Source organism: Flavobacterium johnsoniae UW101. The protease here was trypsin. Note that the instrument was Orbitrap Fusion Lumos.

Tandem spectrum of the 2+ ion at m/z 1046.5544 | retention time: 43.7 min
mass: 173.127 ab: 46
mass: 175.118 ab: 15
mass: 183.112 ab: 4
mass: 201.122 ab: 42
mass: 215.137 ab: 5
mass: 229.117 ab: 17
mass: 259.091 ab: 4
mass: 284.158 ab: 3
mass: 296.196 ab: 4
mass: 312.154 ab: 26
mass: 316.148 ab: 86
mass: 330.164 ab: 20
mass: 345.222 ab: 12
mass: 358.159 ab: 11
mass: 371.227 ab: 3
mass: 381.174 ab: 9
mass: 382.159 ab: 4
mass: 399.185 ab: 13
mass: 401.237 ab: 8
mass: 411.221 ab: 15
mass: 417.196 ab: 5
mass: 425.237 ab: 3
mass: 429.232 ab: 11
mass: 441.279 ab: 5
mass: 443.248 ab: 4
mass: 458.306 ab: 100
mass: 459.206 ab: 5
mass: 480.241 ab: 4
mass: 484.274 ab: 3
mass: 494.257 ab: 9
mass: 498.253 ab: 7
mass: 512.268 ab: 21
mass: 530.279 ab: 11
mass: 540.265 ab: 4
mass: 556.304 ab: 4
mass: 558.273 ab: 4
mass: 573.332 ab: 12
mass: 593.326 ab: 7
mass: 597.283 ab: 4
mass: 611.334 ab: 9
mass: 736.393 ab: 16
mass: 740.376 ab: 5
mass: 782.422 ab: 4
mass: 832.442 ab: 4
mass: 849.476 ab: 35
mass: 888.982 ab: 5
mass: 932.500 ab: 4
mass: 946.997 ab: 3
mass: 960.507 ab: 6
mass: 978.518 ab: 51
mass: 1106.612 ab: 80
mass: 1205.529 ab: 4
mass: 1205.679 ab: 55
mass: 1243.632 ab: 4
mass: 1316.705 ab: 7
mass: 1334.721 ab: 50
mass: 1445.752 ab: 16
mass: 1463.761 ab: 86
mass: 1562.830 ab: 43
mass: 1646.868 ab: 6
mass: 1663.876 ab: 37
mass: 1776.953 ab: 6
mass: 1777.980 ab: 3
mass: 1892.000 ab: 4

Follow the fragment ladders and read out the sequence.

Precursor m/z 1046.5544 at 2+ works out to 2091.094 Da neutral mass.

y series | from C-terminus | start H2O + H+ (19.018):
y1 175.118: +156.100 = R
y3 345.222: +170.104 = a gap that could be A + V, or G + L/I
y4 458.306: +113.084 = L/I
y5 573.332: +115.026 = D
y6 736.393: +163.061 = Y
y7 849.476: +113.083 = L/I
y8 978.518: +129.042 = E
y9 1106.612: +128.094 = K
y10 1205.679: +99.067 = V
y11 1334.721: +129.042 = E
y12 1463.761: +129.040 = E
y13 1562.830: +99.069 = V
y14 1663.876: +101.046 = T
y15 1776.953: +113.077 = L/I
Gap between the last y ion and the whole peptide (MH+): 315.15 = an unresolved gap

b-ion series, N-terminus onward, starting at 1.007 (a proton):
b2 201.122: +200.115 = a gap that could be L/I + S, or T + V
b3 316.148: +115.026 = D
b4 429.232: +113.084 = L/I
b5 530.279: +101.047 = T
b? 1243.632: +713.353 = an unresolved gap

The steps fix <200.115>DLTVEEVKELYDL<170.104>R, where a mass stands for residues that they leave open. Read L as L or I.

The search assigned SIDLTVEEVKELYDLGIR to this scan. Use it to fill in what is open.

- SI: calculated 200.116, observed 200.115
- GI: calculated 170.106, observed 170.104
Its calculated mass is 2091.110 Da, and the precursor gives 2091.094.

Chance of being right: 99%
Fragment annotation: 173.127 -> a2, 175.118 -> y1, 183.112 -> b2-H2O, 201.122 -> b2, 215.137 -> internal LT, 229.117 -> internal ID, 259.091 -> internal EE, 312.154 -> internal DLT-H2O, 316.148 -> b3, 330.164 -> internal DLT, 345.222 -> y3, 358.159 -> internal VEE, 371.227 -> internal KEL, 401.237 -> a4, 411.221 -> b4-H2O, 429.232 -> b4, 441.279 -> y4-NH3, 443.248 -> internal IDLT, 458.306 -> y4, 459.206 -> internal TVEE, 512.268 -> b5-H2O, 530.279 -> b5, 556.304 -> y5-NH3, 573.332 -> y5, 611.334 -> b6-H2O, 736.393 -> y6, 740.376 -> b7-H2O, 832.442 -> y14^2, 849.476 -> y7, 888.982 -> y15^2, 960.507 -> y8-H2O, 978.518 -> y8, 1106.612 -> y9, 1205.679 -> y10, 1243.632 -> b11, 1316.705 -> y11-H2O, 1334.721 -> y11, 1445.752 -> y12-H2O, 1463.761 -> y12, 1562.830 -> y13, 1663.876 -> y14, 1776.953 -> y15, 1892.000 -> y16